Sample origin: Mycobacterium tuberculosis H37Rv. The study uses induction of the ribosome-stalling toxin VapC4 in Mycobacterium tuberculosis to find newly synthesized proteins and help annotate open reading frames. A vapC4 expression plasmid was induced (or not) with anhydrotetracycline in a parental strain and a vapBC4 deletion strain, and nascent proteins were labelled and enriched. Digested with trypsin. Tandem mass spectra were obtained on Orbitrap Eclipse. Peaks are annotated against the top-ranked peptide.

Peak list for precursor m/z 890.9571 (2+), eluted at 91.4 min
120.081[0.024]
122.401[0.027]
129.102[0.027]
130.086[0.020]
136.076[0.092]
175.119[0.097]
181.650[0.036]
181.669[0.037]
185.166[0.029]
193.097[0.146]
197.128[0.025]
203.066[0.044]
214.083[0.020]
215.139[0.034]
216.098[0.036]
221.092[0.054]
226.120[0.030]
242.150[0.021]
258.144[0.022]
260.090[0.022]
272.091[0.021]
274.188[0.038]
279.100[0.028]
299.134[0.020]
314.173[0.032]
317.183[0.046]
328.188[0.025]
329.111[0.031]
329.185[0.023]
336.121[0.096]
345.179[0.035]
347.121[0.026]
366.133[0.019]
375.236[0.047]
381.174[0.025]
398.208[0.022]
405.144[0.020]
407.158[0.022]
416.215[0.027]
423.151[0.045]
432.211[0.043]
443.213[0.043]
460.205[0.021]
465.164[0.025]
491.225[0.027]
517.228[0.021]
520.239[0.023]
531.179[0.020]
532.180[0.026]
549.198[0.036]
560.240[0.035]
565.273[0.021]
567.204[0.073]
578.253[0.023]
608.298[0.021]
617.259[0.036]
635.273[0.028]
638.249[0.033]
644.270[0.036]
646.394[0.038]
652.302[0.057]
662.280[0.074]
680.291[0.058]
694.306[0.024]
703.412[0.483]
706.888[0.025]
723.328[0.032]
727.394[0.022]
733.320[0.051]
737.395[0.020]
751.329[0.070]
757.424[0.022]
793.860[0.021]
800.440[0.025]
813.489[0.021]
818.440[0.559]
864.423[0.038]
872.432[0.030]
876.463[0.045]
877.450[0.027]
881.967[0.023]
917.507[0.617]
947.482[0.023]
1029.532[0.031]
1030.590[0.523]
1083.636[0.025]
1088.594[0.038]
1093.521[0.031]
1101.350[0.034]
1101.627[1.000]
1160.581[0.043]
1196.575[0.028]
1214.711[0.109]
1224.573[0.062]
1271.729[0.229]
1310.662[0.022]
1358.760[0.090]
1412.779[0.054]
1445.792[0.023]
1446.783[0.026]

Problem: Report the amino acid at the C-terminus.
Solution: Arginine, i.e. R.

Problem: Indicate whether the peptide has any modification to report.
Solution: No.

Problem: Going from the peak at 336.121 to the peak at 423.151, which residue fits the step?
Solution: Measured gap 87.030 versus residue mass 87.032: a match to serine (S).

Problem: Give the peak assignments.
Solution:
m/z 175.119: y1
m/z 274.188: y2
m/z 375.236: y3
m/z 646.394: y6
m/z 703.412: y7
m/z 818.440: y8
m/z 917.507: y9
m/z 1030.590: y10
m/z 1101.627: y11
m/z 1214.711: y12
m/z 1271.729: y13
m/z 1358.760: y14
m/z 1445.792: y15
m/z 221.092: b2
m/z 336.121: b3
m/z 423.151: b4
m/z 567.204: b6
m/z 680.291: b7
m/z 751.329: b8
m/z 405.144: b4-H2O
m/z 549.198: b6-H2O
m/z 662.280: b7-H2O
m/z 733.320: b8-H2O
m/z 193.097: a2
m/z 723.328: a8
m/z 197.128: int TL-H2O
m/z 203.066: int DS
m/z 215.139: int TL
m/z 216.098: int GGT
m/z 242.150: int GIA
m/z 258.144: int SGI
m/z 279.100: int YD
m/z 328.188: int LVD
m/z 329.185: int SGIA
m/z 345.179: int SSGI
m/z 347.121: int DSSG
m/z 366.133: int YDS
m/z 136.076: immonium Y
m/z 1446.783: y15+i

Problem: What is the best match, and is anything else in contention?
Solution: GYDSSGIALVDGGTLTVR
Probability: 0.99

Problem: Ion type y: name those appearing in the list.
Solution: y1, y2, y3, y6, y7, y8, y9, y10, y11, y12, y13, y14 and y15.